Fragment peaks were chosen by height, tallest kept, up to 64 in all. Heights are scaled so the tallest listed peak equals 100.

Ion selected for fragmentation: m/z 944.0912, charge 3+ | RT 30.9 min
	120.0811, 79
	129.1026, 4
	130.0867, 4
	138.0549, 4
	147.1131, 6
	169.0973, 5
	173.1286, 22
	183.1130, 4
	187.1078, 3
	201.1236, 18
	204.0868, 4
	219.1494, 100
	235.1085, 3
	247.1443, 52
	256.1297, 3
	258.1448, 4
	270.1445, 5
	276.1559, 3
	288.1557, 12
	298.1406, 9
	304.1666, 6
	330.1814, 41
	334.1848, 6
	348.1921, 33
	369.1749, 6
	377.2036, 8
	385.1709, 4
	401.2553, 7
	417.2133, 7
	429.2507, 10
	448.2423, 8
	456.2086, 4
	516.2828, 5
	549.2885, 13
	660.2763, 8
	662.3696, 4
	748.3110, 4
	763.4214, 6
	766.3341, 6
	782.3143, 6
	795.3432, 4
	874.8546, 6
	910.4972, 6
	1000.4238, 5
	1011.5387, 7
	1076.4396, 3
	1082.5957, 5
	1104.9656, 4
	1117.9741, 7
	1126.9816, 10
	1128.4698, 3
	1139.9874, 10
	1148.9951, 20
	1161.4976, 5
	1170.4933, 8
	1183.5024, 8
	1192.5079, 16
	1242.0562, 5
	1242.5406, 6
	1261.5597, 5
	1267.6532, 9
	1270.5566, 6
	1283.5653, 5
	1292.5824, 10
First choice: FVTVSPAEAYTDEDGQATFTITATEK + a calcium ion in place of two protons (+37.947 Da) (site open) (0.90)
Protein match: Big-1 domain-containing protein (BIY37_01210, A0A1V6M312) | Position in protein: 11-36 | Organism: Candidatus Brocadia | Neutral mass: 2829.252 Da
Peak identities: {"120.08": "imm. F", "129.10": "y1-18", "130.09": "y1-17", "147.11": "y1", "169.10": "internal-PA", "173.13": "internal-VT-28", "183.11": "internal-VT-18", "187.11": "internal-VS", "201.12": "internal-VT", "219.15": "a2", "235.11": "internal-AY", "247.14": "b2", "256.13": "internal-SPA", "258.14": "y2-18", "270.14": "internal-TVS-18", "276.16": "y2", "288.16": "internal-TVS", "298.14": "internal-PAE", "330.18": "b3-18", "348.19": "b3", "369.17": "internal-PAEA", "377.20": "y3", "385.17": "internal-SPAE", "429.25": "b4-18", "448.24": "y4", "516.28": "b5-18", "549.29": "y5", "662.37": "y6", "763.42": "y7", "766.33": "y14-18(2+)", "910.50": "y8", "1000.42": "y18(2+)", "1011.54": "y9", "1139.99": "y21-18(2+)", "1149.00": "y21(2+)", "1183.50": "y22-18(2+)", "1192.51": "y22(2+)", "1267.65": "y12", "1283.57": "y24-18(2+)"}

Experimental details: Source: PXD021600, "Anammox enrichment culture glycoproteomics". Species in the dataset: Candidatus Kuenenia stuttgartensis and Candidatus Brocadia sapporoensis. The sample: material: enrichment culture biomass. The digesting enzyme was trypsin. Fragmentation by HCD; spectra measured on Q Exactive.